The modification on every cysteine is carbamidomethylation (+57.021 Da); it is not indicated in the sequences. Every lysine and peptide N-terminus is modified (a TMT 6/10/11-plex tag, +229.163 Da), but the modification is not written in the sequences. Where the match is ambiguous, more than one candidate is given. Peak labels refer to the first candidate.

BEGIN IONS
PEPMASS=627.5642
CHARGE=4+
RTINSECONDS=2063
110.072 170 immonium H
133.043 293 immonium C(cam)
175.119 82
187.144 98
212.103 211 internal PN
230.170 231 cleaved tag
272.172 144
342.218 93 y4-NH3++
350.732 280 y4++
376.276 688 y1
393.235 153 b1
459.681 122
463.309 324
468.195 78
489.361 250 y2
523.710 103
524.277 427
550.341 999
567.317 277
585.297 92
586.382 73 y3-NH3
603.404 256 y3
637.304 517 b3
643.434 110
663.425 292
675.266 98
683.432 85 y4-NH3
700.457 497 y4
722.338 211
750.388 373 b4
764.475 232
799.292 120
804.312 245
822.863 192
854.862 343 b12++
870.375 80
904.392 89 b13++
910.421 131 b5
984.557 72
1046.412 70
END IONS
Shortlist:
1. YEDICPSTHNM(+15.99)DVPNIK | secure
Modified residues: oxidation on M11
Calculated mass: 2506.2238 Da
Mass error: +1.6 ppm
Share of listed intensity explained: 51%
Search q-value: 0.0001

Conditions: The sample was taken from Rattus norvegicus. Recorded for this sample: material: adenohypophysis; multiplexed conditions: negative control and GnRH (gonadorelin) treated. Proteins were subjected to digestion with trypsin. The spectra come from Q Exactive HF, and fragmentation was by HCD.